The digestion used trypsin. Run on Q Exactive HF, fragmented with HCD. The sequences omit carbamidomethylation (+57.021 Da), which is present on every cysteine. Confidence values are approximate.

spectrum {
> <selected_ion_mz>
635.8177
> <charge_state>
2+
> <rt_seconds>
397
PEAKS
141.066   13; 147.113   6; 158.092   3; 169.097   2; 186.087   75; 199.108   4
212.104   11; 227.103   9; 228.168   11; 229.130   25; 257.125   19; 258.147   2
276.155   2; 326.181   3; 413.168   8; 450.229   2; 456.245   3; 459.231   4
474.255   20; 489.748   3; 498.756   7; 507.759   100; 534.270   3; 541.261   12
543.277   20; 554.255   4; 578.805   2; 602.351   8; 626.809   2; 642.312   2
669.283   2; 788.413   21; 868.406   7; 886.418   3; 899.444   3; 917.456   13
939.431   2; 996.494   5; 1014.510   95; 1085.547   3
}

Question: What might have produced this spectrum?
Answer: GGAAPEGEKPTEK
Reliability: 99%
Lower-ranked matches: -

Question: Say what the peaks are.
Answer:
147.113 → y1
158.092 → a3
169.097 → internal AP
186.087 → b3
199.108 → internal PT
227.103 → internal PE
229.130 → a4
257.125 → b4
258.147 → y2-H2O
276.155 → y2
413.168 → internal PEGE
450.229 → y8-H2O++
456.245 → y4-H2O
459.231 → y8++
474.255 → y4
498.756 → y9-H2O++
507.759 → y9++
534.270 → y10-H2O++
541.261 → internal PEGEK
543.277 → y10++
554.255 → b12-NH3++
602.351 → y5
626.809 → precursor-H2O++
669.283 → b8
788.413 → y7
899.444 → y8-H2O
917.456 → y8
996.494 → y9-H2O
1014.510 → y9
1085.547 → y10

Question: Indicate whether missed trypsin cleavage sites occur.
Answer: Count: 0.

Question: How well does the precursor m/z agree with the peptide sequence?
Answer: The calculated m/z equals 635.8173; accordingly, the error equals +0.6 ppm.

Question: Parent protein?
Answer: Hypoxia up-regulated protein 1 (HYOU1, A0A9L0R567), residues 652 to 664.